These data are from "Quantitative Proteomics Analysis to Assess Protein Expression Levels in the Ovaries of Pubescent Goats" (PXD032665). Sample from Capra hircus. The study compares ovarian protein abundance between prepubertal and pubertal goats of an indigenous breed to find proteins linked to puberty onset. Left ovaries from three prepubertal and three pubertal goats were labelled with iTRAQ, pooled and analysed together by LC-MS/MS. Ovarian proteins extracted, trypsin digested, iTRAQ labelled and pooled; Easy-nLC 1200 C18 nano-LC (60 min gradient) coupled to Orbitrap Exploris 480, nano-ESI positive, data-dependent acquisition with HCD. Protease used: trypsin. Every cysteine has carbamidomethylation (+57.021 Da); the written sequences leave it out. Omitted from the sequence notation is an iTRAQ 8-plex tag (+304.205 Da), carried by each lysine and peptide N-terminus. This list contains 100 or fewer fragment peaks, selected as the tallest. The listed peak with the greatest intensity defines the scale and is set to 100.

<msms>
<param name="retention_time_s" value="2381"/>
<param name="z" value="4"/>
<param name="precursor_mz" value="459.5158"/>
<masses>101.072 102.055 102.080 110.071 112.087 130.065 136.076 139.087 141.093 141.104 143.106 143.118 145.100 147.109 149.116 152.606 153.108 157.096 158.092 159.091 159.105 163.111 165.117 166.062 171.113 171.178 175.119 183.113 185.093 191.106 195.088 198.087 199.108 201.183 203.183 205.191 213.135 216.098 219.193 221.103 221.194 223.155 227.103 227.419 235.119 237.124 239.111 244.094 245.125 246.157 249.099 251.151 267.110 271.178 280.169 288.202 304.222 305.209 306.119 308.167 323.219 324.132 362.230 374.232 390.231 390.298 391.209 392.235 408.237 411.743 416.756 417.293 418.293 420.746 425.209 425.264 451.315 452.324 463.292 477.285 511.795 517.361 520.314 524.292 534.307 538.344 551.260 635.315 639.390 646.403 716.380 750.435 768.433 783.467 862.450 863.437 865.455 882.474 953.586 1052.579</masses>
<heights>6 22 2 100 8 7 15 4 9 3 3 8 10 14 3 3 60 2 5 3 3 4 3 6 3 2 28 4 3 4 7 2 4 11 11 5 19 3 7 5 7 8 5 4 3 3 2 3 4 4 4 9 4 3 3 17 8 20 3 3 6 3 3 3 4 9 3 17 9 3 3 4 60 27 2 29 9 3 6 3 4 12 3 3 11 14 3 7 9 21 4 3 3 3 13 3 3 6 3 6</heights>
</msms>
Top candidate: LVEHGLNETIHIR - 99%
Modifications: only the fixed ones
Cleavages seen: 12 of 12
Precursor neutral mass: 1834.034 Da
Ion assignments:
  102.06 E immonium
  110.07 H immonium
  112.09 R-NH3 immonium
  143.12 int. GL-CO
  158.09 y1-NH3
  171.11 int. GL
  175.12 y1
  195.09 int. HG
  213.14 y3 2+
  216.10 int. NE-CO
  223.16 int. IH-CO
  239.11 int. EH-CO
  244.09 int. NE
  249.10 int. EH-H2O
  251.15 int. IH
  267.11 int. EH
  271.18 y2-NH3
  288.20 y2
  305.21 intact tag
  390.30 a1
  392.24 b4 2+
  408.24 y3-NH3
  411.74 b5-H2O 2+
  418.29 b1
  420.75 b5 2+
  425.26 y3
  477.29 b6 2+
  517.36 b2
  534.31 b7 2+
  538.34 y4
  639.39 y5
  646.40 b3
  750.44 y6-H2O
  768.43 y6
  783.47 b4
  865.46 y7-NH3
  882.47 y7
  1052.58 y9